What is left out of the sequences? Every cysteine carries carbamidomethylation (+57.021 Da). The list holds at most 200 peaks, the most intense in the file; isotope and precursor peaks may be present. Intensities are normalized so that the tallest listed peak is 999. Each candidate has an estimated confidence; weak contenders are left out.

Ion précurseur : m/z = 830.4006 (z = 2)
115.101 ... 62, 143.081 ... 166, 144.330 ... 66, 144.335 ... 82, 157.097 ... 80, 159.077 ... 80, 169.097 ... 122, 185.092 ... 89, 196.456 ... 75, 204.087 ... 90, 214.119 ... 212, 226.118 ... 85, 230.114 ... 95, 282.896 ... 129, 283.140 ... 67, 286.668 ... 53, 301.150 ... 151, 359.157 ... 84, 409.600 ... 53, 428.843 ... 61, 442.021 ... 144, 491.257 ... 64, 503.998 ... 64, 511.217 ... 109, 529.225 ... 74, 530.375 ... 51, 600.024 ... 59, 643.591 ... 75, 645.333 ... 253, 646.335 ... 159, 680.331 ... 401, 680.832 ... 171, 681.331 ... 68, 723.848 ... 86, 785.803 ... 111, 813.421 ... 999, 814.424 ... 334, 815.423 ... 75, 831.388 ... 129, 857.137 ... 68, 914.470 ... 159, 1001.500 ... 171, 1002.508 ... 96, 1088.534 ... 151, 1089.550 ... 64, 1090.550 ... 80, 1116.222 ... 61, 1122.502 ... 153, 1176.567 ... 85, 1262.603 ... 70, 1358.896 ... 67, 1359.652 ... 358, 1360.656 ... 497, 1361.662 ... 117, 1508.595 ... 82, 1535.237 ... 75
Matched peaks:
645.333 → y6
813.421 → y8 +PA
914.470 → y9 +T
1001.500 → y10 +S
1088.534 → y11 +S
1262.603 → y13 +SS
1359.652 → y14 +P
680.331 → y14^2
723.848 → y15^2 +S
143.081 → b2 +AA
214.119 → b3 +A
301.150 → b4 +S
283.140 → b4-H2O
157.097 → int(SP-CO)
159.077 → int(AS)
169.097 → int(PA)
185.092 → int(SP)
230.114 → int(AAS)
359.157 → int(SPSS)
646.335 → y6+i
680.832 → y14^2+i
681.331 → y14^2+2i
814.424 → y8+i
815.423 → y8+2i
1002.508 → y10+i
1360.656 → y14+i
1361.662 → y14+2i
Suggested sequence: AAASPSSSSTPAPASSQR, probability 99%
Modified residues: none
Matched intensity: 69%
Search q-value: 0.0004
Protein match: Lysine-specific demethylase (KDM3B, A0A671VC46)
Position in protein: 750-767
Termini: one end was not made by the enzyme
Stretches of unproven order: P11-A12, P13-R18

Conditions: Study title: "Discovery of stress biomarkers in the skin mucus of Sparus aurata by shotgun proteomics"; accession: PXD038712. Sample: Sparus aurata. Experimental condition: material: skin mucus; treatment: hypoxia. Protease for the digest: trypsin. Instrument | Q Exactive.